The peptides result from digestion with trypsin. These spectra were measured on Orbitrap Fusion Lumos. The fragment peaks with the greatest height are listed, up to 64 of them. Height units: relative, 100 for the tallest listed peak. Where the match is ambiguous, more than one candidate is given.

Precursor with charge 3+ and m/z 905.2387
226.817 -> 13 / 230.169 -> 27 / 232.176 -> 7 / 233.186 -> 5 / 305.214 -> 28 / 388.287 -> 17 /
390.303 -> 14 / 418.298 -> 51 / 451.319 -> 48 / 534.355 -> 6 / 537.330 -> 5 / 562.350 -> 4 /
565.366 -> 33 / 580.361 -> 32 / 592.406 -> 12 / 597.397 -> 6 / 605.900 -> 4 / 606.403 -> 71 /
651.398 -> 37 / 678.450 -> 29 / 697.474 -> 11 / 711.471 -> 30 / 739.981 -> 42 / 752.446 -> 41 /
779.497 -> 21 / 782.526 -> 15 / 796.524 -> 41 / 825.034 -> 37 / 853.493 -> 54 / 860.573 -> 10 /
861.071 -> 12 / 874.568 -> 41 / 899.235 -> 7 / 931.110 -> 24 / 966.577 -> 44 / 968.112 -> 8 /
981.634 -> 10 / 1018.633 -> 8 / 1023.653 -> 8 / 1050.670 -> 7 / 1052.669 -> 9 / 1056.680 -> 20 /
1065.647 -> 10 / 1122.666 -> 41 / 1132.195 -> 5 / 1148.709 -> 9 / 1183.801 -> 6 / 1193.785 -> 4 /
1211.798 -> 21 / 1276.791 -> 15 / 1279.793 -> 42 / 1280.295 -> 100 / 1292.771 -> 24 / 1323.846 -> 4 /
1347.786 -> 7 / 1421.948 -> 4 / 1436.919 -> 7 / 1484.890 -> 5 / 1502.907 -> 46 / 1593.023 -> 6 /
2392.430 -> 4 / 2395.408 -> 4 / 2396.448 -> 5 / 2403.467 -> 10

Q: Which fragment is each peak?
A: 451.32 y(1); 580.36 y(2); 651.40 y(3); 752.45 y(4); 853.49 y(5); 966.58 y(6); 1065.65 y(7); 1122.67 y(8); 1292.77 y(10); 1502.91 y(12); 968.11 y(13)(2+); 1018.63 y(14)(2+); 1148.71 y(16)(2+); 418.30 b(1); 565.37 b(2); 678.45 b(3); 779.50 b(4); 1211.80 b(5); 606.40 b(5)(2+); 1421.95 b(7); 711.47 b(7)(2+); 739.98 b(8)(2+); 796.52 b(9)(2+); 825.03 b(10)(2+); 874.57 b(11)(2+); 931.11 b(12)(2+); 981.63 b(13)(2+); 1132.20 b(16)(2+); 562.35 y(2)-18; 1484.89 y(12)-18; 1193.79 b(5)-18; 597.40 b(5)-18(2+); 1023.65 b(14)-17(2+); 390.30 a(1); 1183.80 a(5); 899.24 prec-18(3+); 534.36 TK(tmtpro) internal; 305.21 intact tag

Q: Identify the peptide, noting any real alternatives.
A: (tmtpro)-LFLTK(tmtpro)PLGIGVLTTAEK(tmtpro) (near certain)

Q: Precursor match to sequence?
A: The theoretical value, m/z 905.2398, yields a relative error of -1.2 ppm.

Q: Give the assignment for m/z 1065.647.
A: m/z 1065.647, ion y(7), the last 7 residues (VLTTAEK), charge 1+.